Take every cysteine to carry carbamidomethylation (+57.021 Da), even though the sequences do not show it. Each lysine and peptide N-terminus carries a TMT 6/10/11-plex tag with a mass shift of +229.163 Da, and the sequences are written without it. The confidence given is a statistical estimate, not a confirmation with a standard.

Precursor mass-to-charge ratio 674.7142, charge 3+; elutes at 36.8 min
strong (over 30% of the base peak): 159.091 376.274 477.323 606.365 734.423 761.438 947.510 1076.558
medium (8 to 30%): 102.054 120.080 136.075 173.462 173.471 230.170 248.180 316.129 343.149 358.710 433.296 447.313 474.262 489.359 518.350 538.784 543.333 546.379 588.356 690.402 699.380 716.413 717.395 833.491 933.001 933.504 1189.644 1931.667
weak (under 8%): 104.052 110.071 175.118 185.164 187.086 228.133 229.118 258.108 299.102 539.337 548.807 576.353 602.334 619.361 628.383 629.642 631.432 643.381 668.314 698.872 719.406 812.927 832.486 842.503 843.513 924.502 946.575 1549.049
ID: LAEFAWELVQETK
Estimated probability: 0.99
Mods: only the fixed ones | Molecular formula: C89[13C]8H150N18[15N]2O26 | Precursor mass error: -1.6 ppm | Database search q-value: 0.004 | Protein's organism: Chaetomium thermophilum | Measured neutral mass: 2021.121 Da | Order taken from the database: L1-E3
Peak identities: y1 = 376.274, y2 = 477.323, y3 = 606.365, y4 = 734.423, y5 = 833.491, y6 = 946.575, b3 = 543.333, b4 = 690.402, b5 = 761.438, b6 = 947.510, b7 = 1076.558, b8 = 1189.644, y3-18 = 588.356, y4-18 = 716.413, y4-17 = 717.395, y4-18^2+ = 358.710, int VQ = 228.133, int QE = 258.108, int WE = 316.129, imm E = 102.054, imm F = 120.080, imm W = 159.091, whole tag = 230.170

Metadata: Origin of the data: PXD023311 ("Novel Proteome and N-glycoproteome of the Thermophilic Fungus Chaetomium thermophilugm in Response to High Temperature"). Sample species: Thermochaetoides thermophila. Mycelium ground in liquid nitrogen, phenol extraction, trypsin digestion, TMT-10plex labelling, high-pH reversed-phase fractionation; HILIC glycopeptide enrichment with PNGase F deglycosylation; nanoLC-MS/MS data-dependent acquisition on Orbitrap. Recorded for this sample: strain: CGMCC 3.17990; material: mycelium; medium: CCM medium; time: 3 days growth; temperature: 30, 50 and 55 °C mixed in one TMT set; fraction: 6. The protease used was trypsin. Run on Q Exactive Plus, fragmented with HCD.